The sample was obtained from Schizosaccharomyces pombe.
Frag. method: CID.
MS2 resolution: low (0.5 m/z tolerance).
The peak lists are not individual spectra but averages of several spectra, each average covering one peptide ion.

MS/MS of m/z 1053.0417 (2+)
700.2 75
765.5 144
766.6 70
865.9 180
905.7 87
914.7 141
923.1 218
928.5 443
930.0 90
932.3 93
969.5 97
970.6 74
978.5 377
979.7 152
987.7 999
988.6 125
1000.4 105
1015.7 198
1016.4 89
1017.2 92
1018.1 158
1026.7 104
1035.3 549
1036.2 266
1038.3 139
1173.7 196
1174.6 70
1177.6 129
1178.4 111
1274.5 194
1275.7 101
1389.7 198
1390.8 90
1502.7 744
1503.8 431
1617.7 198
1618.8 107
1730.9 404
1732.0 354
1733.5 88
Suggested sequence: RPPLTSLYSGTTDIDINEL
Certainty: almost certain
Formula: C92H149N23O33 | Theoretical neutral mass: 2104.0688 Da | Matched intensity: 66% | Cleavages seen: 11 of 18 | Protein match: Kinesin-like motor protein 9 (klp9, Q1MTQ7) | Residues: 615-633 | Organism: Schizosaccharomyces pombe | Order not shown by the fragments: R1-L7, G10-T11
Fragment assignments: 765.5 b(7), 766.6 b(7) M+1, 923.1 b(17) 2+, 928.5 b(8), 932.3 y(8), 987.7 b(18) 2+, 1015.7 b(9), 1016.4 y(9)-NH3, 1173.7 b(11), 1174.6 b(11) M+1, 1177.6 y(11), 1178.4 y(11) M+1, 1274.5 b(12), 1275.7 b(12) M+1, 1389.7 b(13), 1390.8 b(13) M+1, 1502.7 b(14), 1503.8 b(14) M+1, 1617.7 b(15), 1618.8 b(15) M+1, 1730.9 b(16), 1732.0 b(16) M+1